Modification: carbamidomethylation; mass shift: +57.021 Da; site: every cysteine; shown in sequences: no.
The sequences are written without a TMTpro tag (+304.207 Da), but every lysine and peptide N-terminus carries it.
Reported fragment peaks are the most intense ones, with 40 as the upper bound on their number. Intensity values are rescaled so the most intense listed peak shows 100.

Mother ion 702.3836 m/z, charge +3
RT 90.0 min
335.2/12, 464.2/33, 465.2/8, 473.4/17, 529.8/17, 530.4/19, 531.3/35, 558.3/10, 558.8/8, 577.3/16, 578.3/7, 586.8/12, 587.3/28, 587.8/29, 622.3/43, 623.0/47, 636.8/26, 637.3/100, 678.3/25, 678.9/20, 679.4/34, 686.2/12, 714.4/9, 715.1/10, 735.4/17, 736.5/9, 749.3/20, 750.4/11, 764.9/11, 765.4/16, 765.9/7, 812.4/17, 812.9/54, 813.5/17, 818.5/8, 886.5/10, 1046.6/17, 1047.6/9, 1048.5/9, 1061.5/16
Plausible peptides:
- GSASGAPLIGGALATLECR: 99%
Mods: only the fixed ones
Chemical formula: C83[13C]7H154N24[15N]2O29S
Theoretical neutral mass: 2104.1271 Da
Share of listed intensity explained: 53%
Protein match: Nitrilotriacetate monooxygenase component B (KY5_3685, A0A291QB63)
Protein positions: 113-131
Species: Streptomyces formicae
Observed mass: 2104.129 Da
Order not fixed by the main ion series: G1-A6, C18-R19
Peak annotations:
335.2/12 y2, 464.2/33 y3, 465.2/8 y3 isotope, 473.4/17 b8^2+, 529.8/17 b9^2+, 530.4/19 unknown, 531.3/35 unknown, 558.3/10 b10^2+, 558.8/8 unknown, 577.3/16 y4, 578.3/7 y4 isotope, 586.8/12 unknown, 587.3/28 b11^2+, 587.8/29 unknown, 622.3/43 b12^2+, 623.0/47 unknown, 636.8/26 unknown, 637.3/100 y12^2+, 678.3/25 y5, 678.9/20 b13^2+, 679.4/34 unknown, 686.2/12 y13^2+, 714.4/9 b14^2+, 715.1/10 unknown, 735.4/17 b6, 736.5/9 b6 isotope, 749.3/20 y6, 750.4/11 y6 isotope, 764.9/11 b15^2+, 765.4/16 unknown, 765.9/7 unknown, 812.4/17 unknown, 812.9/54 unknown, 813.5/17 unknown, 818.5/8 unknown, 886.5/10 b17^2+, 1046.6/17 unknown, 1047.6/9 unknown, 1048.5/9 unknown, 1061.5/16 unknown

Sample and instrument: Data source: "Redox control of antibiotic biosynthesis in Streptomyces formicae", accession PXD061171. organism=Streptomyces formicae. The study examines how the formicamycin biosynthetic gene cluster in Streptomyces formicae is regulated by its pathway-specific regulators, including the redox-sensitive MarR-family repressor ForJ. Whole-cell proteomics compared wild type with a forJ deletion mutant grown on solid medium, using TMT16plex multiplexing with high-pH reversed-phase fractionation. The sample: material: whole-cell biomass; medium: SFM agar; time: 5 days growth. Peptides were produced with trypsin as the protease. These are CID spectra acquired on Orbitrap Eclipse. Expect fragment mass errors of up to 0.5 m/z.